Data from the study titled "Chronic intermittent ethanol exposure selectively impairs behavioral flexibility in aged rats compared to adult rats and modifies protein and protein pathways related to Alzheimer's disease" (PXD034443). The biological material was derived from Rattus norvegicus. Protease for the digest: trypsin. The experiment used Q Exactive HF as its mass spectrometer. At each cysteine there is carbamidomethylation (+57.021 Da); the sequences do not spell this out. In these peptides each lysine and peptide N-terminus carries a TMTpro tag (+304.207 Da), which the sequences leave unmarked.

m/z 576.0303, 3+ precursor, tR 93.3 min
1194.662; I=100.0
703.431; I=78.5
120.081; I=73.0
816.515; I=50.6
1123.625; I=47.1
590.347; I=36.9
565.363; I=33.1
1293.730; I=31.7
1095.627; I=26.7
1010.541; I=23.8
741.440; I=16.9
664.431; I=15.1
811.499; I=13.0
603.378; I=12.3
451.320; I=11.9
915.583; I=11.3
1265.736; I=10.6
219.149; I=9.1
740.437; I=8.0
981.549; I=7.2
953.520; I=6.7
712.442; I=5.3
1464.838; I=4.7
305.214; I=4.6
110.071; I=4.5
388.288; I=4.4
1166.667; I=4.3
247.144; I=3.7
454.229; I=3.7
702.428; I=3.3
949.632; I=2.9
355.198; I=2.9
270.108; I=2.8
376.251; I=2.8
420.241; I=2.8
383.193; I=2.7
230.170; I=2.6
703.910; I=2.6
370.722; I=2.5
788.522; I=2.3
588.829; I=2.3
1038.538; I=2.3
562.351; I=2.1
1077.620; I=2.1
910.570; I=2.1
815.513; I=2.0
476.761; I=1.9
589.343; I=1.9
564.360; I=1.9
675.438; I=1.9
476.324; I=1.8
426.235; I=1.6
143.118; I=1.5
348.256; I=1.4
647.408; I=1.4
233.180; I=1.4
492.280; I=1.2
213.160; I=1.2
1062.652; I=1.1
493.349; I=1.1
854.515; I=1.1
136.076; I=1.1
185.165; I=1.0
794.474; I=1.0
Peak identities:
120.081 imm(F)
185.165 int(VL-28)
213.160 int(VL)
219.149 int(VF-28)
247.144 int(VF)
305.214 tag ion
420.241 b1
451.320 y1
562.351 a3
565.363 y2
590.347 b3
647.408 y3-17
664.431 y3
675.438 a4
703.431 b4
788.522 a5
794.474 y4-17
811.499 y4
816.515 b5
910.570 y5
915.583 b6
1062.652 b7
Proposed sequence: DAVLLVFVNK (0.99)
Modified residues: only the fixed ones
Elemental formula: C69[13C]14H138N14[15N]4O20
Monoisotopic mass: 1725.0686 Da
Precursor mass error: +0.3 ppm
Explained intensity: 49%
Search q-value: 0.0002
Protein match: ADP-ribosylation factor 2 (Arf2, P84082)
Residues: 118-127
Protein's organism: Rattus norvegicus
Neutral mass: 1725.069 Da
Order not fixed by the main ion series: A2-V3